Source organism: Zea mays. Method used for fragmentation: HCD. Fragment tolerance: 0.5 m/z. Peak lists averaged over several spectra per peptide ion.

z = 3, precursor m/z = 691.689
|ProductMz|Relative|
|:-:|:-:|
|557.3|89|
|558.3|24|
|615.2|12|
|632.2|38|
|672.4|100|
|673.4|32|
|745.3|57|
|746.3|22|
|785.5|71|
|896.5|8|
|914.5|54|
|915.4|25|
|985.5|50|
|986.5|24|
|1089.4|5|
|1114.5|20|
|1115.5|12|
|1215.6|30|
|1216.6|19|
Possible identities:
1) NPSADM[Oxidation]LLTEAELDLGLVR - 0.99
Explained intensity: 99%; Source protein: Fructokinase-2 (FRK2, Q6XZ78)
Ion assignments:
672.4: y6
557.3: y5
785.5: y7
745.3: b7
914.5: y8
985.5: y9
632.2: b6
673.4: y6 13C
1215.6: y11
915.4: y8 13C
558.3: y5 13C
986.5: y9 13C
746.3: b7 13C
1114.5: y10
1216.6: y11 13C
615.2: b6-NH3
1115.5: y10 13C
896.5: y8-H2O